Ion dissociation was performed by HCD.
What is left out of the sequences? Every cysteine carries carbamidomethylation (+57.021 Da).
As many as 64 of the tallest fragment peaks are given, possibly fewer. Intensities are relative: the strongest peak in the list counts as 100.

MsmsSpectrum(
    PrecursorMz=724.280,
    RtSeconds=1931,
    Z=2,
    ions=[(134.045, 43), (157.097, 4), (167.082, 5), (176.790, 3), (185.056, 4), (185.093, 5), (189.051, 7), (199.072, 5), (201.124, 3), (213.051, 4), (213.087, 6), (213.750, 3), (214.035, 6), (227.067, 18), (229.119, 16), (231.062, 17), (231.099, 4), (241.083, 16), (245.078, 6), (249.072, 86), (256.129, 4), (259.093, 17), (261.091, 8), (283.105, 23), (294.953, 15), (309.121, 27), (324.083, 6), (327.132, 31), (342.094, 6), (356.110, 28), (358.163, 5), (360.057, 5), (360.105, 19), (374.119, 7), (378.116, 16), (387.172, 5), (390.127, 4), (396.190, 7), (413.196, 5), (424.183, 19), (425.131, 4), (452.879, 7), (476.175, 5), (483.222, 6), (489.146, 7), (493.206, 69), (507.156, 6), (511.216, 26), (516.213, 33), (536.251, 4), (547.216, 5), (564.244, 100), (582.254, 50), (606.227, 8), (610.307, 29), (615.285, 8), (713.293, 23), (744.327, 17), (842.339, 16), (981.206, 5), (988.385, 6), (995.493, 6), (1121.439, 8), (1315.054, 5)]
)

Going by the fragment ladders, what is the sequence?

Precursor at m/z 724.280 and 2+, hence neutral mass 1446.545 Da.

y series, read from the C-terminus, beginning at water plus a proton (19.018):
y1 134.045: +115.027 = D
y2 249.072: +115.027 = D
y3 378.116: +129.044 = E
y4 507.156: +129.040 = E
y5 606.227: +99.071 = V
y 1121.439: +515.212 = residues not identified by this step
From the end of the y ladder to the whole peptide (MH+): 326.11 = possibly Y + Y

Starting from a proton (1.007), the b series reads from the N-terminus:
b2 213.087: +212.080 = perhaps D + P (order unknown)
b3 327.132: +114.045 = N
b4 424.183: +97.051 = P
b5 511.216: +87.033 = S
b6 582.254: +71.038 = A
b7 713.293: +131.039 = M
b8 842.339: +129.046 = E

From these steps alone: <gap 212.080>NPSAMEVEEDD.

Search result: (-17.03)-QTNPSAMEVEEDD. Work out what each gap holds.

212.080 = (-17.03)-QT (calculated 212.080)
Peptide mass: 1446.546 Da (calculated).

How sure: confident, 99%
Interpreted peaks: b6-H2O (564.244); y2 (249.072); b5-H2O (493.206); b6 (582.254); y1 (134.045); int. PSAME (516.213); b3 (327.132); int. EED-H2O (356.110); b3-H2O (309.121); b5 (511.216); b7 (713.293); b4 (424.183); y3-H2O (360.105); int. ED-H2O (227.067); int. EE (259.093); y2-H2O (231.062); int. EV (229.119); y3 (378.116); b8 (842.339); int. EE-H2O (241.083); y10 (1121.439); int. PSAMEV (615.285); int. ME (261.091); y5 (606.227); int. EED (374.119); y4-H2O (489.146); a4 (396.190); b2 (213.087); a5 (483.222); int. ED (245.078); y4 (507.156); int. EVE (358.163); int. PSAM (387.172); a2 (185.093); int. PSA (256.129); int. EE-CO (231.099); int. EV-CO (201.124)